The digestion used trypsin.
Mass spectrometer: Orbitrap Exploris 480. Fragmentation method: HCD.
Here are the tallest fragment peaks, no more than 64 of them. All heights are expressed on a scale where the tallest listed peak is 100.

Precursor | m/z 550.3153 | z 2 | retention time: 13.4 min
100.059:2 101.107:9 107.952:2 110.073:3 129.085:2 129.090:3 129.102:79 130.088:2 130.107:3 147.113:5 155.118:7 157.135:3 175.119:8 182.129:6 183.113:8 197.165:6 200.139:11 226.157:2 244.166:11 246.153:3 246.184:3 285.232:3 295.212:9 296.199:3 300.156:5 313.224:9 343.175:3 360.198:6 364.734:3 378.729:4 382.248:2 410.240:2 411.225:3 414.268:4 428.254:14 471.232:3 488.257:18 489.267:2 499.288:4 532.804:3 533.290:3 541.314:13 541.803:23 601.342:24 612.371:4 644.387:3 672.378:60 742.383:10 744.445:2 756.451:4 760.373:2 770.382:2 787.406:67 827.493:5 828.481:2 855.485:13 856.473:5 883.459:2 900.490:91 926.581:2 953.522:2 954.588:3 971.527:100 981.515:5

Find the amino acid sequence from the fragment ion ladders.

The neutral mass of the precursor (m/z 550.3153, 2+) is 1098.616 Da.

The y-ion series, read from the C-terminus, with a start of 19.018 (water plus a proton):
y1 175.119: +156.101 = R
y2 246.153: +71.034 = A
y3 360.198: +114.045 = N
y4 488.257: +128.059 = Q
y5 601.342: +113.085 = L/I
y6 672.378: +71.036 = A
y7 787.406: +115.028 = D
y8 900.490: +113.084 = L/I
y9 971.527: +71.037 = A
MH+ minus the last y ion: 128.10 = K

Series: b; read from: N-terminus; start: a proton (1.007):
b2 200.139: +199.132 = tentatively A + K, order unknown
b3 313.224: +113.085 = L/I
b4 428.254: +115.030 = D
b5 499.288: +71.034 = A
b6 612.371: +113.083 = L/I

Assigned peptide KALDALQNAR, theoretical mass 1098.615 Da. The masses do not tell L from I, so that choice is not read from the ladders.

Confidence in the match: 99%
Fragment annotation:
ion	m/z
y9	971.527
y8	900.490
y7	787.406
y6	672.378
y5	601.342
precursor-NH3^2+	541.803
y4	488.257
b4	428.254
precursor-H2O^2+	541.314
b2	200.139
a1	101.107
b3	313.224
b3-H2O	295.212
y1	175.119
b2-NH3	183.113
y3	360.198
b2-H2O	182.129
int ALD	300.156
b5	499.288
b6	612.371
y2	246.153
b4-NH3	411.225
a3	285.232
b3-NH3	296.199
y4-NH3	471.232
y3-NH3	343.175
y7-NH3	770.382
y9-H2O	953.522
y8-NH3	883.459
b4-H2O	410.240